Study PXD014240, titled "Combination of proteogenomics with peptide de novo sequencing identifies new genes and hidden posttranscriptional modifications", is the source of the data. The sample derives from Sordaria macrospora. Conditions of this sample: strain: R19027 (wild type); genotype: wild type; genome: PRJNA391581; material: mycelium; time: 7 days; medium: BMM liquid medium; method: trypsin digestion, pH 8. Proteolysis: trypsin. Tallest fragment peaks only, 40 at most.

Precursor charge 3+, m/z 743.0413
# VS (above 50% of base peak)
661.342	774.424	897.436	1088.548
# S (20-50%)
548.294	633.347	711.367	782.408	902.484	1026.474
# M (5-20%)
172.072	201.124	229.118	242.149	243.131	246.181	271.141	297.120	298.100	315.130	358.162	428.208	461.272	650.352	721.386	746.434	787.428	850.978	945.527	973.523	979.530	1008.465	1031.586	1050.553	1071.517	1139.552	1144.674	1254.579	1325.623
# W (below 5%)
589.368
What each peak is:
| m/z | ion |
|---|---|
| 246.181 | y2 |
| 461.272 | y4 |
| 711.367 | y6 |
| 782.408 | y7 |
| 897.436 | y8 |
| 1026.474 | y9 |
| 1139.552 | y10 |
| 1254.579 | y11 |
| 1325.623 | y12 |
| 661.342 | b5 |
| 774.424 | b6 |
| 902.484 | b7 |
| 973.523 | b8 |
| 1088.548 | b9 |
| 1008.465 | y9-H2O |
| 1071.517 | b9-NH3 |
| 633.347 | a5 |
| 746.434 | a6 |
| 945.527 | a8 |
| 201.124 | internal-DL-CO |
| 229.118 | internal-DL |
| 242.149 | internal-IQ |
| 315.130 | internal-QAD |
| 358.162 | internal-DLE |
Sequence: NRYNIIQADLEDAYSSQVK
Confidence: 99%
Not ruled out: n/a
PTMs: none
Elemental formula: C96H151N27O34
Precursor error: +4.7 ppm
Share of listed intensity explained: 82%
Bonds covered: 11 of 18
Taxon: Sordaria macrospora
Precursor neutral mass: 2226.102 Da
Order not fixed by the main ion series: N1-I5, Y14-S15, S16-Q17, V18-K19
Likely co-fragmented peptide: NGVGAEIEGEKINTNIVTLTR (3+), giving b2 172.072, b3 271.141, y5 589.368, y9 1031.586, y10 1144.674